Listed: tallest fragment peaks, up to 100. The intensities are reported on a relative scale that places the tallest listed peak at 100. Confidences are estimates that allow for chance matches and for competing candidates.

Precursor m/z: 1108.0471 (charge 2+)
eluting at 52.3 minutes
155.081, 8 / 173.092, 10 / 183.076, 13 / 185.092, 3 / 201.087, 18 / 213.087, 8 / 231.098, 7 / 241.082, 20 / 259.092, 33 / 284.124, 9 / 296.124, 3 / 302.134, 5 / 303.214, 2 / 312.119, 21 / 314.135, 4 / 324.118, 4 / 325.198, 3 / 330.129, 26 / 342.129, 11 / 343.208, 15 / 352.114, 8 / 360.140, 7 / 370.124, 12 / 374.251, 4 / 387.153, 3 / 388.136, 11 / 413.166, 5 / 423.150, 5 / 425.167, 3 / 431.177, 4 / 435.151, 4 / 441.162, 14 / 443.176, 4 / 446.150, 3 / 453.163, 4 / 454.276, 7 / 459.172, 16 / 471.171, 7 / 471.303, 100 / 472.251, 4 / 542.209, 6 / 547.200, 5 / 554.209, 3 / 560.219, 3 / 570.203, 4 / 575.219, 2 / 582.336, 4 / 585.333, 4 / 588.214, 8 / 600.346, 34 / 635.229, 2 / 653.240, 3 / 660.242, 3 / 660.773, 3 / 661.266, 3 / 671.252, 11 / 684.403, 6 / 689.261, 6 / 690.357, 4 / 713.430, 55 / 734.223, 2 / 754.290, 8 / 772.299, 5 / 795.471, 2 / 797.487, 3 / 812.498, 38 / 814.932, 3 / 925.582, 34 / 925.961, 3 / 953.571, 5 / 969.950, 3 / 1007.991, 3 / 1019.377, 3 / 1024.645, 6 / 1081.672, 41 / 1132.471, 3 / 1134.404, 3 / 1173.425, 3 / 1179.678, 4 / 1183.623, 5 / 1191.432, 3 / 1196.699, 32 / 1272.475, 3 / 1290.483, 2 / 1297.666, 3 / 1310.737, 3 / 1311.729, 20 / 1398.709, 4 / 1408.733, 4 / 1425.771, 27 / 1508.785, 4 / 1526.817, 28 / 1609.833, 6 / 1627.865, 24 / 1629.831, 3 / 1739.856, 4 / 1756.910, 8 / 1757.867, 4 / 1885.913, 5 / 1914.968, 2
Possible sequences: {"EAEEETTNDN[Deamidated]GVLVLEPARK": 0.99}
Mods: deamidation on N10 | Molecular formula: C92H151N25O38 | Precursor error: +6.5 ppm | Source protein: Cell surface glycoprotein MUC18 (MCAM, P43121) | Order not shown by the fragments: E1-A2, R19-K20
Assigned peaks: 303.214 y2+; 374.251 y3+; 471.303 y4+; 600.346 y5+; 713.430 y6+; 812.498 y7+; 925.582 y8+; 1024.645 y9+; 1081.672 y10+; 1196.699 y11+; 1311.729 y12+; 1425.771 y13+; 1526.817 y14+; 1627.865 y15+; 1756.910 y16+; 1007.991 y18++; 201.087 b2+; 330.129 b3+; 459.172 b4+; 588.214 b5+; 689.261 b6+; 1019.377 b9+; 1134.404 b10+; 1191.432 b11+; 454.276 y4-NH3+; 582.336 y5-H2O+; 795.471 y7-NH3+; 1179.678 y11-NH3+; 1408.733 y13-NH3+; 183.076 b2-H2O+; 312.119 b3-H2O+; 441.162 b4-H2O+; 570.203 b5-H2O+; 671.252 b6-H2O+; 772.299 b7-H2O+; 1173.425 b11-H2O+; 1272.475 b12-H2O+; 173.092 a2+; 302.134 a3+; 431.177 a4+; 560.219 a5+; 661.266 a6+; 213.087 ET-H2O internal; 231.098 ET internal; 241.082 EE-H2O internal; 259.092 EE internal; 325.198 PAR internal; 342.129 EET-H2O internal; 360.140 EET internal; 370.124 EEE-H2O internal; 387.153 DN[Deamidated]GV internal; 388.136 EEE internal; 446.150 TNDN[Deamidated] internal

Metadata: Sample organism: Homo sapiens. Conditions of this sample: clinical group: histologically normal; time: adult; material: gallbladder; extract: basic reversed-phase peptide fractionation; method: basic reversed-phase fractionation, LTQ Orbitrap Elite; fraction: 19. Proteolysis: trypsin. Fragmentation = HCD.